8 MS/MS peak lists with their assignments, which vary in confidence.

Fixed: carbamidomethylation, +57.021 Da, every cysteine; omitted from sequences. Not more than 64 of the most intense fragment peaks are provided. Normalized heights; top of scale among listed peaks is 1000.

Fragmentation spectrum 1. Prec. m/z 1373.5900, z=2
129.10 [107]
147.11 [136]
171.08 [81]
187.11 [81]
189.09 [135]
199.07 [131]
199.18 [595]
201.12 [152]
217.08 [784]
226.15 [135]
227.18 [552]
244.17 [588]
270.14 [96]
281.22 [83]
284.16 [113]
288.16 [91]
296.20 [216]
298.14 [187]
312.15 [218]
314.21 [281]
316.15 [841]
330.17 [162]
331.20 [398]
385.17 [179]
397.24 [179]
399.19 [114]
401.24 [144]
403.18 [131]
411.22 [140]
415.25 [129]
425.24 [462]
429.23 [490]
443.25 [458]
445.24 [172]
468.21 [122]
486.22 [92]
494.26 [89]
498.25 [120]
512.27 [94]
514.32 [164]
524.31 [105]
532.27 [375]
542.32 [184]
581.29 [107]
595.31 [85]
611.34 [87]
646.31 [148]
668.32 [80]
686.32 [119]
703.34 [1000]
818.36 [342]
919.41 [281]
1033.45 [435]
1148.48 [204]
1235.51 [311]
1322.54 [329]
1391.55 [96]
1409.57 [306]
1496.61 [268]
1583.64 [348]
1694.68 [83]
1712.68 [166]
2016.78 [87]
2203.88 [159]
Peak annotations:
  147.11 y1+ +K
  244.17 y2+ +P
  331.20 y3+ +S
  445.24 y4+ +N
  532.27 y5+ +S
  646.31 y6+ +N
  703.34 y7+ +G
  818.36 y8+ +D
  919.41 y9+ +T
  1033.45 y10+ +N
  1148.48 y11+ +D
  1235.51 y12+ +S
  1322.54 y13+ +S
  1409.57 y14+ +S
  1496.61 y15+ +S
  1583.64 y16+ +S
  1712.68 y17+ +E
  2203.88 y22+
  227.18 b2+ +LI
  314.21 b3+ +S
  443.25 b4+ +E
  542.32 b5+ +V
  129.10 y1-H2O+
  226.15 y2-H2O+
  1694.68 y17-H2O+
  296.20 b3-H2O+
  425.24 b4-H2O+
  524.31 b5-H2O+
  611.34 b6-H2O+
  199.18 a2+
  415.25 a4+
  514.32 a5+
  171.08 int ST-H2O
  187.11 int VS
  189.09 int ST
  199.07 int SE-H2O
  201.12 int IS
  217.08 int SE
  270.14 int VST-H2O
  288.16 int VST
  298.14 int SEV-H2O
  312.15 int ISE-H2O
  316.15 int SEV
  330.17 int ISE
  403.18 int SEVS
  429.23 int ISEV
Candidates, best first:
1. LISEVSTSSEESSSSSDNTDGNSNSPK as its M+1 isotope	almost certain, 99%
Formula: C106H173N31O54 | Calculated monoisotopic mass: 2744.1744 Da | Bond coverage: 21 of 26 | Order taken from the database: S6-E10

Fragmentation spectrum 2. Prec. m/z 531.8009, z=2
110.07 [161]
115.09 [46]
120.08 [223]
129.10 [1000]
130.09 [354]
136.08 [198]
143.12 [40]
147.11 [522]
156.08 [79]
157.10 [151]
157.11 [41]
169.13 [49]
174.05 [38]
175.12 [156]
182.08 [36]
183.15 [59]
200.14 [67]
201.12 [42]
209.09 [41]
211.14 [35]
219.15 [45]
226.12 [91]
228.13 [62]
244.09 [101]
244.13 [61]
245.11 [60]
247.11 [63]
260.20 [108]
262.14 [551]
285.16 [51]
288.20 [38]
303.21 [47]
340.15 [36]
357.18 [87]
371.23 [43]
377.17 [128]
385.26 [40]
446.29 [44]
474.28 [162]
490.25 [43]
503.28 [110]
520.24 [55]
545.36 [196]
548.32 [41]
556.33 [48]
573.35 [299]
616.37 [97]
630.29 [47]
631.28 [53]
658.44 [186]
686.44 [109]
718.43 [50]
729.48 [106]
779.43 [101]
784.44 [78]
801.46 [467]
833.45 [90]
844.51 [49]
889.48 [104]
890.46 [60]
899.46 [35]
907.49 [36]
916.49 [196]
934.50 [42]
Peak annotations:
  147.11 y1+ +K
  262.14 y2+ +D
  377.17 y3+ +D
  490.25 y4+ +I
  474.28 b4+
  573.35 b5+ +V
  686.44 b6+ +I
  801.46 b7+ +D
  916.49 b8+ +D
  129.10 y1-H2O+
  130.09 y1-NH3+
  244.13 y2-H2O+
  245.11 y2-NH3+
  556.33 b5-NH3+
  784.44 b7-NH3+
  899.46 b8-NH3+
  446.29 a4+
  545.36 a5+
  658.44 a6+
  120.08 imm(F)
Candidates, best first:
1. RGLFVIDDK	almost certain, 99%
Formula: C48H79N13O14 | Calculated monoisotopic mass: 1061.5869 Da | Bond coverage: 5 of 8 | Specificity: one end was not made by the enzyme | Order taken from the database: R1-F4

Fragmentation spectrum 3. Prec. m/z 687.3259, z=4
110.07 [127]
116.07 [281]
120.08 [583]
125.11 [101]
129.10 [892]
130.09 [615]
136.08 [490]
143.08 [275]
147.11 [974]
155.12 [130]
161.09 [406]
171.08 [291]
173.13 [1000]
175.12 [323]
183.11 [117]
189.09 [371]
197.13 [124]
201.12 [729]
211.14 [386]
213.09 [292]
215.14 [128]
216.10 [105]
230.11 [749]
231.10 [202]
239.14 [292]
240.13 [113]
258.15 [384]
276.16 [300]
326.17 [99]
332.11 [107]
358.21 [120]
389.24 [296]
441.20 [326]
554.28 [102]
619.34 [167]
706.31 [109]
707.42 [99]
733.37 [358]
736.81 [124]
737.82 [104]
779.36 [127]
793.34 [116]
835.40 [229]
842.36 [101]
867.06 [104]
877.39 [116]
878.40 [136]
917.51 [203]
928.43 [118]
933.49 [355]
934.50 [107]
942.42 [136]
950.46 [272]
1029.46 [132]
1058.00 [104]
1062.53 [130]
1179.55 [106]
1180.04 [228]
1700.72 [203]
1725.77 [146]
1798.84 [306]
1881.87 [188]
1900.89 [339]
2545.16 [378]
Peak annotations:
  147.11 y1+ +K
  276.16 y2+ +E
  389.24 y3+ +L
  619.34 y5+ +TE
  733.37 y6+ +N
  933.49 y8+ +SL
  1062.53 y9+ +E
  1798.84 y15+
  1179.55 y20++
  201.12 b2+ +LS
  129.10 y1-H2O+
  130.09 y1-NH3+
  258.15 y2-H2O+
  1881.87 y16-H2O+
  183.11 b2-H2O+
  173.13 a2+
  332.11 int SDE
Candidates, best first:
1. LSTSDETITELTQQVESLNTELEK + a calcium ion in place of two protons (+37.947 Da) (site open)	about even, 40%

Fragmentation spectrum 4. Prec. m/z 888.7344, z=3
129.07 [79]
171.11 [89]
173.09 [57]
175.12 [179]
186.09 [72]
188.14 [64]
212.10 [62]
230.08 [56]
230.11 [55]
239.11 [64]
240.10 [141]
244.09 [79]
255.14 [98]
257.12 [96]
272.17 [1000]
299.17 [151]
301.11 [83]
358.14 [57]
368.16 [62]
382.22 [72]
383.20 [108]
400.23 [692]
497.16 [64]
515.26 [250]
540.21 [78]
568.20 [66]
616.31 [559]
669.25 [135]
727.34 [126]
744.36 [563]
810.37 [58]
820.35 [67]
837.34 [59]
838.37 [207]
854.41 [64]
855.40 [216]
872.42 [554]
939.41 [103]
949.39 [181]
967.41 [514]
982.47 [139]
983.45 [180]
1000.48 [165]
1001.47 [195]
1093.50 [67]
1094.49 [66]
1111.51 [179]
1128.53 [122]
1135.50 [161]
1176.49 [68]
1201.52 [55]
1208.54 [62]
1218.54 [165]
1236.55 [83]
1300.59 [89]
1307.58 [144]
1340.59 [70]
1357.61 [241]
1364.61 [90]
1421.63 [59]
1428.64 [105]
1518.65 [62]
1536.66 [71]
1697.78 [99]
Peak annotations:
  175.12 y1+ +R
  272.17 y2+ +P
  400.23 y3+ +Q
  515.26 y4+ +D
  616.31 y5+ +T
  744.36 y6+ +Q
  872.42 y7+ +Q
  1000.48 y8+ +Q
  1128.53 y9+ +Q
  1300.59 y11+ +GN[Deamidated]
  1357.61 y12+ +G
  1428.64 y13+ +A
  1697.78 y16+ +PAT
  171.11 b2+ +LG
  299.17 b3+ +Q
  838.37 b8+
  967.41 b9+ +E
  1135.50 b11+ +PA
  1236.55 b12+ +T
  1307.58 b13+ +A
  1364.61 b14+ +G
  1421.63 b15+ +G
  1536.66 b16+ +N[Deamidated]
  255.14 y2-NH3+
  382.22 y3-H2O+
  383.20 y3-NH3+
  727.34 y6-NH3+
  854.41 y7-H2O+
  855.40 y7-NH3+
  983.45 y8-NH3+
  1111.51 y9-NH3+
  1340.59 y12-NH3+
  820.35 b8-H2O+
  949.39 b9-H2O+
  1218.54 b12-H2O+
  1518.65 b16-H2O+
  810.37 a8+
  939.41 a9+
  129.07 int AG
  173.09 int TA
  186.09 int GQ
  212.10 int QT-H2O
  230.08 int GGN[Deamidated]
  230.11 int QT
  244.09 int N[Deamidated]Q
  257.12 int QQ
  301.11 int GN[Deamidated]Q
  358.14 int GGN[Deamidated]Q
  497.16 int DDHE
Candidates, best first:
1. LGQTADDHEPATAGGN[Deamidated]QQQQTDQPR	almost certain, 98%
Formula: C106H166N36O45 | Calculated monoisotopic mass: 2663.1808 Da | Bond coverage: 18 of 24 | Order taken from the database: L1-G2, T4-H8, P10-A11

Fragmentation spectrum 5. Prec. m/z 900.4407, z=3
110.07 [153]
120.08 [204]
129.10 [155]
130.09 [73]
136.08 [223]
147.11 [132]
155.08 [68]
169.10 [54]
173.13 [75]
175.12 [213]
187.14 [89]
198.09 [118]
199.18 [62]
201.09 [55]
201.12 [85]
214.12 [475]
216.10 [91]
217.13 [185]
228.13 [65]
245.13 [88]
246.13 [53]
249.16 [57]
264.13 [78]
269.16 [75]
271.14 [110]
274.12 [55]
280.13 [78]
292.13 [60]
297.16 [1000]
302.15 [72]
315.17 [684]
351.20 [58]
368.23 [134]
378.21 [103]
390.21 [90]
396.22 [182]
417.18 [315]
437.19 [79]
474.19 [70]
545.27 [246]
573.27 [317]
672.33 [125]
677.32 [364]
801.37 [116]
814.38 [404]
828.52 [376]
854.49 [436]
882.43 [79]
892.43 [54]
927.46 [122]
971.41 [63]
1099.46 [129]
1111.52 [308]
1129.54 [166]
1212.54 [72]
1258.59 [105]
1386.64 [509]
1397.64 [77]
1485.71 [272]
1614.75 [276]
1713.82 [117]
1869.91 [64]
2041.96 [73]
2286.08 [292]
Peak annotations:
  175.12 y1+ +R
  390.21 y3+ +QS
  677.32 y6+ +GTE
  814.38 y7+ +H
  927.46 y8+ +I
  1129.54 y9+ +W[Oxidation]
  1258.59 y10+ +E
  1386.64 y12+ +GA
  1485.71 y13+ +V
  1614.75 y14+ +E
  1713.82 y15+ +V
  1869.91 y17+ +GV
  2041.96 y19+ +GD
  2286.08 y21+ +PF
  214.12 b2+ +VN
  315.17 b3+ +T
  245.13 y2-NH3+
  1111.52 y9-H2O+
  297.16 b3-H2O+
  396.22 b4-H2O+
  173.13 int TV-CO
  198.09 int NT-H2O
  201.09 int AE
  201.12 int TV
  216.10 int NT
  228.13 int VGA
  302.15 int PFG
  417.18 int PFGD
  573.27 int PFGDGV
  110.07 imm(H)
  120.08 imm(F)
Candidates, best first:
1. VNTVPFGDGVVEVGAEW[Oxidation]IHGTEQSR	highly likely, 90%
Formula: C118H179N33O40 | Calculated monoisotopic mass: 2698.2987 Da | Bond coverage: 16 of 24 | Order taken from the database: V1-N2, P5-F6, G7-D8, G9-V10, G14-A15, G20-E22, Q23-S24

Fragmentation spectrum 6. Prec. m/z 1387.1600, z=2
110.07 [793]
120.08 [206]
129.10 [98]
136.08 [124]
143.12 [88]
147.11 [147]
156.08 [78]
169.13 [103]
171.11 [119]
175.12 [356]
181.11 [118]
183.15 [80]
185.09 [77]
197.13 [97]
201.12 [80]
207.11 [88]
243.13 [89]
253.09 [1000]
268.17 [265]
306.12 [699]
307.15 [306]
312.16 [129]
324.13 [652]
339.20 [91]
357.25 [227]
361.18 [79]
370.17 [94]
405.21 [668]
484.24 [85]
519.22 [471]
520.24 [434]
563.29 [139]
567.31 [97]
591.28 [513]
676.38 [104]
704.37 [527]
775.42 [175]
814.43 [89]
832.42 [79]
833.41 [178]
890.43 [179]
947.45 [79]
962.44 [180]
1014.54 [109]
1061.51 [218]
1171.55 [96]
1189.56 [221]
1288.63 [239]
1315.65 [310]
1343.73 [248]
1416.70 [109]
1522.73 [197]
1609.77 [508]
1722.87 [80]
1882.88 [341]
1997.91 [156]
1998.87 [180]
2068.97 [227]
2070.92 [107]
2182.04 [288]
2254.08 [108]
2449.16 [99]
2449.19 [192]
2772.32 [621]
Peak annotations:
  175.12 y1+ +R
  405.21 y3+ +TE
  833.41 y7+
  962.44 y8+ +E
  1061.51 y9+ +V
  1189.56 y10+ +Q
  1288.63 y11+ +V
  1522.73 y13+ +SF
  1609.77 y14+ +S
  1722.87 y15+ +L
  1882.88 y16+ +C
  1997.91 y17+ +D
  2449.19 y22+
  253.09 b2+ +HD
  324.13 b3+ +A
  520.24 b5+ +PV
  591.28 b6+ +A
  704.37 b7+ +L
  775.42 b8+ +A
  890.43 b9+ +D
  2068.97 b19+
  2182.04 b20+ +L
  1171.55 y10-H2O+
  306.12 b3-H2O+
  563.29 a6+
  676.38 a7+
  2772.32 precursor+
  143.12 int VA-CO
  169.13 int PV-CO
  171.11 int VA
  197.13 int PV
  201.12 int LS
  243.13 int EL
  268.17 int APV
  339.20 int APVA
  567.31 int PVALAD
  110.07 imm(H)
  120.08 imm(F)
Candidates, best first:
1. HDAPVALADCLSSFVQVEELADTER as its M+1 isotope	almost certain, 99%
Formula: C118H186N32O43S | Calculated monoisotopic mass: 2771.3072 Da | Bond coverage: 19 of 24 | Order taken from the database: H1-D2, P4-V5, S13-F14, A21-D22, T23-E24

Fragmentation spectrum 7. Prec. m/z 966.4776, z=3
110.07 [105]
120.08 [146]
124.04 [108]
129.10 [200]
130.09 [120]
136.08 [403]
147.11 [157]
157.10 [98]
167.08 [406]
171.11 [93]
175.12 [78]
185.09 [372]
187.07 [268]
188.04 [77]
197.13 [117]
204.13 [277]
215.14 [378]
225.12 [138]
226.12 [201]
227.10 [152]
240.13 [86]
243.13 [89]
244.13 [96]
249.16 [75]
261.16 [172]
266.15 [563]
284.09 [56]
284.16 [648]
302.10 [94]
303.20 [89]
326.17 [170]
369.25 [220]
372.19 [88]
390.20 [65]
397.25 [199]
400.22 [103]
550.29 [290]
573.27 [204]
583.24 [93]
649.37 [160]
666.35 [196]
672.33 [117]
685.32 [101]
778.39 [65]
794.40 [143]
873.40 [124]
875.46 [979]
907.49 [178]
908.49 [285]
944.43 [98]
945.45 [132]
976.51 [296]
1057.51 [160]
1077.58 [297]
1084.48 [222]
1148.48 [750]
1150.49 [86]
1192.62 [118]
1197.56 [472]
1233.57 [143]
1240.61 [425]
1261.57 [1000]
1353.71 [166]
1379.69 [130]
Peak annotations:
  147.11 y1+ +K
  204.13 y2+ +G
  303.20 y3+ +V
  550.29 y5+ +GW[Trp->Kynurenin]
  649.37 y6+ +V
  875.46 y8+ +PE
  976.51 y9+ +T
  1240.61 y11+ +YT
  1353.71 y12+ +I
  1148.48 b10+
  1261.57 b11+ +I
  129.10 y1-H2O+
  130.09 y1-NH3+
  1084.48 b10-CH4SO+
  1197.56 b11-CH4SO+
  1233.57 a11+
  266.15 int PSV-H2O
  284.16 int PSV
  326.17 int PEV
  397.25 int IPSV
  573.27 int PEVGW[Trp->Kynurenin]
  672.33 int PEVGW[Trp->Kynurenin]V
  110.07 imm(H)
  120.08 imm(F)
  136.08 imm(Y)
Candidates, best first:
1. GM[Oxidation]PVHFNYDAIPSVIYTTPEVGW[Trp->Kynurenin]VGK	about even, 40%

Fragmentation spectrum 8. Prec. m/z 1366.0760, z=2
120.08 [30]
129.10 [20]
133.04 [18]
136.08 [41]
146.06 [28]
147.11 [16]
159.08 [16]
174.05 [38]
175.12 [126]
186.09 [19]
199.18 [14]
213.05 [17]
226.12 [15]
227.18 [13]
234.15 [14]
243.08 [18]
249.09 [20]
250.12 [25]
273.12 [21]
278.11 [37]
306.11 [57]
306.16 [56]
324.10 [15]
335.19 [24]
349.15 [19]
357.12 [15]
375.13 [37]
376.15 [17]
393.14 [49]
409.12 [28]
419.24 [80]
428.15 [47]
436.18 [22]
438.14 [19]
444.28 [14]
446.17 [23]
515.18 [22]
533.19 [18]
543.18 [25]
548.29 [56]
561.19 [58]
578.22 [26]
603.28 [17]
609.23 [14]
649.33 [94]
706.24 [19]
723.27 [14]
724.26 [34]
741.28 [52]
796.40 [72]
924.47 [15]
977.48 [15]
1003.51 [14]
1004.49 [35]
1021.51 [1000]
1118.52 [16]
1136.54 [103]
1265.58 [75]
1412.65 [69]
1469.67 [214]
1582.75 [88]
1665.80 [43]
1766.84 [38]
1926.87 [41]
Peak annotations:
  175.12 y1+ +R
  306.16 y2+ +M
  419.24 y3+ +L
  548.29 y4+ +E
  649.33 y5+ +T
  796.40 y6+ +F
  1021.51 y8+ +PQ
  1136.54 y9+ +D
  1265.58 y10+ +E
  1412.65 y11+ +F
  1469.67 y12+ +G
  1582.75 y13+ +L
  306.11 b2+ +DW[Trp->Kynurenin]
  393.14 b3+ +S
  578.22 b5+ +AN
  741.28 b6+ +Y
  1004.49 y8-NH3+
  1118.52 y9-H2O+
  1665.80 y14-CH4SO+
  1766.84 y15-CH4SO+
  1926.87 y16-CH4SO+
  375.13 b3-H2O+
  446.17 b4-H2O+
  561.19 b5-NH3+
  723.27 b6-H2O+
  724.26 b6-NH3+
  278.11 a2+
  159.08 int SA
  186.09 int AN
  226.12 int PQ
  249.09 int TM[Oxidation]
  273.12 int SAN
  324.10 int YC
  349.15 int W[Trp->Kynurenin]SA
  409.12 int CTM[Oxidation]
  436.18 int SANY
  438.14 int NYC
  603.28 int PQFTE
  120.08 imm(F)
  133.04 imm(C(cam))
  136.08 imm(Y)
Candidates, best first:
1. DW[Trp->Kynurenin]SANYCTM[Oxidation]LGFEDPQFTELMR	highly likely, 90%
Formula: C118H171N29O40S3 | Calculated monoisotopic mass: 2730.1400 Da | Bond coverage: 16 of 21 | Protein match: Citrate synthase (LOC118262833, A0A2H1VNY9) | Order taken from the database: D1-W2, A4-N5, C7-M9, P15-Q16

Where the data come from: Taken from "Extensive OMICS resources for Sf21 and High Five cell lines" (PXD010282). Organisms in this study: Spodoptera frugiperda and Trichoplusia ni. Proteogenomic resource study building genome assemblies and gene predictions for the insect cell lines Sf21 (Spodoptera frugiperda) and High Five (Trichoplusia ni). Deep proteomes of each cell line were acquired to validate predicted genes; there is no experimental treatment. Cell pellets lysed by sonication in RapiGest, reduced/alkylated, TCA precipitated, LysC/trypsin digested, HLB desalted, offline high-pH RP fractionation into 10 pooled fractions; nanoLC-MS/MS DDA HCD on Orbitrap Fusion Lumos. The protease used was trypsin. Where isotope peaks gave a fragment's charge, it was converted to its singly charged m/z.